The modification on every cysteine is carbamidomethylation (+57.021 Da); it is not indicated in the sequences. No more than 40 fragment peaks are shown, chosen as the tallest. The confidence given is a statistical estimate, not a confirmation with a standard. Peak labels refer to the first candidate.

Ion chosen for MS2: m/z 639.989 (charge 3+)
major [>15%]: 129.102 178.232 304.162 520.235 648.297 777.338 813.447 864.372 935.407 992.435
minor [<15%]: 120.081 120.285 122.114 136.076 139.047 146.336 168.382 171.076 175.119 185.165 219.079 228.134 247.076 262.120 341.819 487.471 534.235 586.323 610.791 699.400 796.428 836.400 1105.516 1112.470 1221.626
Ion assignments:
- y1, 175.119
- int(LN), 228.134
- y2, 304.162
- y4, 520.235
- b6, 586.323
- y5, 648.297
- b7, 699.400
- y6, 777.338
- b8-NH3, 796.428
- b8, 813.447
- y7, 864.372
- y8, 935.407
- y9, 992.435
- y10, 1105.516
Interpretation: KISAGELNLGASEQTDER - 99%
PTMs: none | Molecular formula: C78H132N24O32 | Calculated monoisotopic mass: 1916.9439 Da | Explained intensity: 72% | Bond coverage: 11 of 17 | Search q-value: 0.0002 | Protein: Peroxisomal targeting signal 1 receptor (LOC113491735, A0A7E5V8T5) | Protein positions: 169-186 | Order taken from the database: K1-E6, T15-D16

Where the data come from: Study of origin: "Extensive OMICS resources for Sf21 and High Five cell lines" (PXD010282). The study covers Spodoptera frugiperda and Trichoplusia ni. Conditions of this sample: strain: High Five; material: cells; extract: tryptic peptides, high pH reversed-phase prefractionated; method: MaxQuant Andromeda peak list, HCD FTMS. The digest was prepared with trypsin. Peaks come from MaxQuant's processed lists, in which most multiply charged fragments are given as 1+.